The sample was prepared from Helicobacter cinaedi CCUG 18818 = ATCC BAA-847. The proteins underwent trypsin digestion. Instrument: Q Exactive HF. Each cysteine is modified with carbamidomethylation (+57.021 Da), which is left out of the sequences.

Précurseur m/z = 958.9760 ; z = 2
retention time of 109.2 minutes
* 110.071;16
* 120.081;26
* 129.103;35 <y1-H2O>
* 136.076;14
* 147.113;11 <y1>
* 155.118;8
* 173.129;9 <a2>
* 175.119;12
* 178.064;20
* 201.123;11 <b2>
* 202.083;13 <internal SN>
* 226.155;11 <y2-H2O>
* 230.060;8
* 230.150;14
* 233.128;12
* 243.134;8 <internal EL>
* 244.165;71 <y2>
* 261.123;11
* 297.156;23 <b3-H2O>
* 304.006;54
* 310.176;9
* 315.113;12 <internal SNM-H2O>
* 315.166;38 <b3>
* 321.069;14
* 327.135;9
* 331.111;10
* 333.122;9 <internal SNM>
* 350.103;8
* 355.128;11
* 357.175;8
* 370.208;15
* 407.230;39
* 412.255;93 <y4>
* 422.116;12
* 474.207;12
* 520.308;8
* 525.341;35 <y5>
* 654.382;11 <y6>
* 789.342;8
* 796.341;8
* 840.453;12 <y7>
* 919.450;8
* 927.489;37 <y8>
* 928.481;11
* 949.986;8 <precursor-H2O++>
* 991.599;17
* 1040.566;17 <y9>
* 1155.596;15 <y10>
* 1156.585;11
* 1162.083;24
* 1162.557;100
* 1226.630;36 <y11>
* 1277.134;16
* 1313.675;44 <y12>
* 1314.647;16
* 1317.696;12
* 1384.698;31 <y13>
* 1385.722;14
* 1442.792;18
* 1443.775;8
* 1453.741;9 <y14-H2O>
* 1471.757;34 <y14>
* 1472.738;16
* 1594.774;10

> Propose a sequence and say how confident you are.
- LSNMSASADISWELPAPK, probability 99%

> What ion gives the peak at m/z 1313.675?
The peak at m/z 1313.675 is assigned to y12, which represents the last 12 residues (SADISWELPAPK), charge 1+.

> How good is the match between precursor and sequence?
The error is +1.3 ppm, given a calculated m/z of 958.9748.

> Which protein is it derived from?
Outer membrane protein (HCBAA847_0796, A0AAI8MLX4), residues 227 to 244.